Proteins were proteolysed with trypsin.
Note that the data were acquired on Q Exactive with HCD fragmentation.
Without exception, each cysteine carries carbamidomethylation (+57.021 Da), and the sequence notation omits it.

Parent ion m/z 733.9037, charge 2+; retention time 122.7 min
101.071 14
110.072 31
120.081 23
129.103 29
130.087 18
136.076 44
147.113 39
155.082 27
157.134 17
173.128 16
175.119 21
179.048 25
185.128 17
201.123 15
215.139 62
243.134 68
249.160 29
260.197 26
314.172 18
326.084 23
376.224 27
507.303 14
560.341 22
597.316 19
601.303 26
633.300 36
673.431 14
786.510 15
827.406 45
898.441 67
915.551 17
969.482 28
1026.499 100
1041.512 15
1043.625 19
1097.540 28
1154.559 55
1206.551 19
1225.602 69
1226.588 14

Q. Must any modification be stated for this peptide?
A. Yes, as follows: oxidation on M3.

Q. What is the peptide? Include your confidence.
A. {"LYM[Oxidation]QELIAITQK": 0.90}

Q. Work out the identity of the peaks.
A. immonium Y 136.076, y1+ 147.113, y1-H2O+ 129.103, a2+ 249.160, y3+ 376.224, y5+ 560.341, y1-NH3+ 130.087, y8+ 915.551, y7+ 786.510, immonium Q 101.071, y6+ 673.431

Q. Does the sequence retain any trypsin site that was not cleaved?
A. None present.

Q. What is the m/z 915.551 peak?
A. The m/z 915.551 peak is y8+, meaning the last 8 residues (ELIAITQK), charge 1+.